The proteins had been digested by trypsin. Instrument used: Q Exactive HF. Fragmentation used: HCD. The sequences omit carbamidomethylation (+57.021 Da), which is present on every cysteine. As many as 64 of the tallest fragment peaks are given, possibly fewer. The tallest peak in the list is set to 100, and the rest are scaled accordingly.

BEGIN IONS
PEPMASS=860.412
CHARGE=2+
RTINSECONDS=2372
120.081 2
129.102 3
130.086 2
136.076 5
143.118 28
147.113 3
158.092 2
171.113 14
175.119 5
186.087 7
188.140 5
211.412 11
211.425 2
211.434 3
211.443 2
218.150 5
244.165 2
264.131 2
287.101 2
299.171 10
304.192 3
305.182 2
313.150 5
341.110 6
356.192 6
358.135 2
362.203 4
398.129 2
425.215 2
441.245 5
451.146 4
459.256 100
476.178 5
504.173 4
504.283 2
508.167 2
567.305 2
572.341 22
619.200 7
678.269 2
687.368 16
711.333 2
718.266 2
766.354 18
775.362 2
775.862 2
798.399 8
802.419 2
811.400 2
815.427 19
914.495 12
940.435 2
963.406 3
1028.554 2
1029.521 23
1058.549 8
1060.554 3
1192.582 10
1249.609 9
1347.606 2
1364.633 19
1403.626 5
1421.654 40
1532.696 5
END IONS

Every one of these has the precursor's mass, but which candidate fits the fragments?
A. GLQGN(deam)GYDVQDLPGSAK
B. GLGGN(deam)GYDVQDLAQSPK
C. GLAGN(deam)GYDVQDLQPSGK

A, i.e. GLQGN(deam)GYDVQDLPGSAK.

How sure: high, 99%
Peak identities:
mz,ion
129.102,y1-H2O
130.086,y1-NH3
136.076,Y immonium
143.118,a2
147.113,y1
158.092,QG-CO internal
171.113,b2
186.087,QG internal
218.150,y2
299.171,b3
305.182,y3
313.150,PGSA internal
356.192,b4
358.135,QGN(deam)G internal
362.203,y4
441.245,y5-H2O
451.146,N(deam)GYD internal
459.256,y5
572.341,y6
687.368,y7
711.333,y14++
766.354,y15-H2O++
775.362,y15++
775.862,y15++ isotope
798.399,y8-NH3
815.427,y8
914.495,y9
1029.521,y10
1192.582,y11
1249.609,y12
1347.606,y13-NH3
1364.633,y13
1421.654,y14
1532.696,y15-NH3